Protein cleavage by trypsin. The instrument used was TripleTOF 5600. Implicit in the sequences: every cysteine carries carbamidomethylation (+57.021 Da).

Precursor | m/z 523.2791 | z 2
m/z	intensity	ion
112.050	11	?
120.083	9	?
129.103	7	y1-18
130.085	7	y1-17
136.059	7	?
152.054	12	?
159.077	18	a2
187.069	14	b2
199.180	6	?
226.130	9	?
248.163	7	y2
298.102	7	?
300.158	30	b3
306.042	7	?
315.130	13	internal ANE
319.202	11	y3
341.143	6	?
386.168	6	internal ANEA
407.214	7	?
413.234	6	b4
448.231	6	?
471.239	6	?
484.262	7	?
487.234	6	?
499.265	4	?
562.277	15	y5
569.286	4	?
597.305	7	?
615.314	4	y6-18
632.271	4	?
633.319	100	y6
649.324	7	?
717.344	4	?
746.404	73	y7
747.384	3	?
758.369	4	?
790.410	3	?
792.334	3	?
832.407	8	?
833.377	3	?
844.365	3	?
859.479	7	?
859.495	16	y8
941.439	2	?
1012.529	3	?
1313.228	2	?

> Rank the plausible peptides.
DALLANEATK (confidence 0.99)

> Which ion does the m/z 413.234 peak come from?
Peak m/z 413.234 -> b4: the first 4 residues (DALL), charge 1+.